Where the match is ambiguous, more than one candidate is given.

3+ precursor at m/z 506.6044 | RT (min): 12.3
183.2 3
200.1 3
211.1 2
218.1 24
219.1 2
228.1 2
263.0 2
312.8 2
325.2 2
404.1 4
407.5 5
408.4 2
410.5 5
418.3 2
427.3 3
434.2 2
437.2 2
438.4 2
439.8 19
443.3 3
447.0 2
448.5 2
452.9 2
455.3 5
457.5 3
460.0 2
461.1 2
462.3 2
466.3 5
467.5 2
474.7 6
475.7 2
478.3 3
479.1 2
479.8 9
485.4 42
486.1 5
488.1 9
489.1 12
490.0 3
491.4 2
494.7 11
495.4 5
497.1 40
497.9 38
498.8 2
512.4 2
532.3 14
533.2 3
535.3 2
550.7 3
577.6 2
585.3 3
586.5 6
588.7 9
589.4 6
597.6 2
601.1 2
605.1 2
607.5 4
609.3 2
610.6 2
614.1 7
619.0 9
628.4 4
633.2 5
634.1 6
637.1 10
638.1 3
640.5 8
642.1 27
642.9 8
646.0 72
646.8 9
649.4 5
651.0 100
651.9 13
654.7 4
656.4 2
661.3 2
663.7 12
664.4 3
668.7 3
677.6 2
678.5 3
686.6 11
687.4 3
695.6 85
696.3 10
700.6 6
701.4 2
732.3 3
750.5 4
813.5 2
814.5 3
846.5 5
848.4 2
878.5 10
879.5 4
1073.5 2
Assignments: y2 = 218.1, y4 = 418.3, y8 = 878.5, y8^2+ = 439.8, y10^2+ = 532.3, y11^2+ = 588.7, y12^2+ = 646.0, y13^2+ = 695.6, b4 = 455.3, b6 = 640.5, b12^2+ = 651.0, y12-H2O^2+ = 637.1, b12-H2O^2+ = 642.1, b13^2+ or y13-H2O^2+ = 686.6, y8 M+1 = 879.5
Peptide: KVNLGKPM(+15.99)SEAEAK
How sure: 99%
Molecular formula: C64H112N18O22S | Calculated monoisotopic mass: 1516.7919 Da | Precursor error: -0.4 ppm | Bonds covered: 7 of 13 | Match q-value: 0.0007

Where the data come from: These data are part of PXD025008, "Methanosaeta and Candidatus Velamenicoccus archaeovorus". enzyme=trypsin. Recorded with CID fragmentation (instrument: LTQ Orbitrap Velos). Fragments were measured at unit resolution, so match them within 0.5 m/z.